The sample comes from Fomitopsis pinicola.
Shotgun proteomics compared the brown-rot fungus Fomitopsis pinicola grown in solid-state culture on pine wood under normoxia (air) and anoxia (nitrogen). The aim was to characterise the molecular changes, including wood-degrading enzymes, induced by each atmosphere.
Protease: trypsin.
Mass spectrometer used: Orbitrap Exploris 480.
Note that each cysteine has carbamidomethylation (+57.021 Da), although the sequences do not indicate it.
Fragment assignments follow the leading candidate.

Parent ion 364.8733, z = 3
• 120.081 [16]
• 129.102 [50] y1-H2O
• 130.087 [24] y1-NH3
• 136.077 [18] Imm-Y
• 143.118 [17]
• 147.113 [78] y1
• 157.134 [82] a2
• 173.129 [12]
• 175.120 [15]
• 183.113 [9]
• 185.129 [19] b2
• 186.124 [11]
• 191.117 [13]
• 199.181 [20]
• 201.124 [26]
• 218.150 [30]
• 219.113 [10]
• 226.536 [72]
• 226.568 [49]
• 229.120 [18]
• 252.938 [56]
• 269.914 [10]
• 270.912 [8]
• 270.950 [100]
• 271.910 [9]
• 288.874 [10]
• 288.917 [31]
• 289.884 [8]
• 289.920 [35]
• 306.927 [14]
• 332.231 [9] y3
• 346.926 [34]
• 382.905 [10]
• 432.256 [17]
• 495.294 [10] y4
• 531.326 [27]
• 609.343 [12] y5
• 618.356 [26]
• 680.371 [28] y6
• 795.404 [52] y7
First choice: ALLDANYGKK - 99%
Molecular formula: C49H81N13O15 | Intensity explained: 35% | Order not shown by the fragments: A1-L2, G8-K9